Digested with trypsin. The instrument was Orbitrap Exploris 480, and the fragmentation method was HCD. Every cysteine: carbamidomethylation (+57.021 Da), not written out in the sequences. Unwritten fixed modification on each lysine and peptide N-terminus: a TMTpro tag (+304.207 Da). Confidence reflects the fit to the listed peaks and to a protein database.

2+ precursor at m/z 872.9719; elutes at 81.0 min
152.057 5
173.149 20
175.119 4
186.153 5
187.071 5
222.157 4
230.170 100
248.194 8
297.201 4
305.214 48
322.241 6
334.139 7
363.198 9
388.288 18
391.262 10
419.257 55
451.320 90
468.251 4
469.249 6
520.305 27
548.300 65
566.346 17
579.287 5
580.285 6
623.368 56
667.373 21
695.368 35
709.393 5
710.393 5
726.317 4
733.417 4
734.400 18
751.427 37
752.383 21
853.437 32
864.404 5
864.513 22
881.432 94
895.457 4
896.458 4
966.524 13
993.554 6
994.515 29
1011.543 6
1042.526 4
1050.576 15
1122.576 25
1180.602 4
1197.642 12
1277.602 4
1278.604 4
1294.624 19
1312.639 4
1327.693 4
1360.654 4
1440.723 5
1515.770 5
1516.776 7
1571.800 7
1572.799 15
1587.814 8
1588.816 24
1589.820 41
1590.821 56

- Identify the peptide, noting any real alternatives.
  1. NEFGEIQGDK - 0.99

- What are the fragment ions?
  187.071	int. GE
305.214	whole tag
334.139	int. EFG
391.262	a1
419.257	b1
451.320	y1
520.305	a2
548.300	b2
566.346	y2
623.368	y3
667.373	a3
695.368	b3
733.417	y4-18
734.400	y4-17
751.427	y4
752.383	b4
853.437	a5
864.404	b5-17
864.513	y5
881.432	b5
966.524	a6
993.554	y6
994.515	b6
1050.576	y7
1122.576	b7
1197.642	y8
1277.602	b9-17
1278.604	b9-17+i
1294.624	b9

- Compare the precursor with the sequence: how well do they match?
  Theoretical m/z = 872.9717, thus error = +0.2 ppm.

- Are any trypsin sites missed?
  None present.

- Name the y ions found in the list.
  y1, y2, y3, y4, y5, y6, y7 and y8.

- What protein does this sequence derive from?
  Protein-glutamine gamma-glutamyltransferase 2 (TGM2, P21980), residues 318 to 327.